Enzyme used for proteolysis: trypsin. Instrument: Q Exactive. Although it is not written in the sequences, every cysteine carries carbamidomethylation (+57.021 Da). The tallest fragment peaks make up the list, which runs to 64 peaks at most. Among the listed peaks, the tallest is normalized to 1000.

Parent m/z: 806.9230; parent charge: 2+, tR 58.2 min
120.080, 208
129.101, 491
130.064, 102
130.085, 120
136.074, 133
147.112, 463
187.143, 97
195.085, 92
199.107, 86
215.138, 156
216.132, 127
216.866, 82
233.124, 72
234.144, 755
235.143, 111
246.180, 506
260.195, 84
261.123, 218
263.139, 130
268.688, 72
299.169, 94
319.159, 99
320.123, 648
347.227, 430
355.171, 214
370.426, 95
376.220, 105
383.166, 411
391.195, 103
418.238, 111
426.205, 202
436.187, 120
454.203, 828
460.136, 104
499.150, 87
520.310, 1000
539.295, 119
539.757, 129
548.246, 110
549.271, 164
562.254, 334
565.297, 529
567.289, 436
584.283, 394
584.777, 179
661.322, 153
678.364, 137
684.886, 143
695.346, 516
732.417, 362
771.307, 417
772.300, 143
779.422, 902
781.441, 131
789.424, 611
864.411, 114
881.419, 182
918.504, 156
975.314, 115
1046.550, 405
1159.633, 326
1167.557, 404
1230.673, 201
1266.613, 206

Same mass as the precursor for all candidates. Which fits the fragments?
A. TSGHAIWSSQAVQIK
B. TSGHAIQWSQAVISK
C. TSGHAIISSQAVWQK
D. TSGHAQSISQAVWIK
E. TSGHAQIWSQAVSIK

Result: B, TSGHAIQWSQAVISK. Matching b and y ions: 8 for A, 16 for B, 7 for C, 8 for D and 14 for E.

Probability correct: 0.99
What each peak is: 129.101 y1-H2O+ | 130.085 y1-NH3+ | 147.112 y1+ | 195.085 internal GH | 216.132 y2-H2O+ | 234.144 y2+ | 299.169 internal QAV | 347.227 y3+ | 355.171 a4+ | 383.166 b4+ | 426.205 a5+ | 436.187 b5-H2O+ | 454.203 b5+ | 539.295 a6+ | 539.757 b10-H2O++ | 549.271 b6-H2O+ | 567.289 b6+ | 584.283 b11++ | 695.346 b7+ | 732.417 y7+ | 864.411 b8-NH3+ | 881.419 b8+ | 918.504 y8+ | 1046.550 y9+ | 1159.633 y10+ | 1167.557 b11+ | 1230.673 y11+ | 1266.613 b12+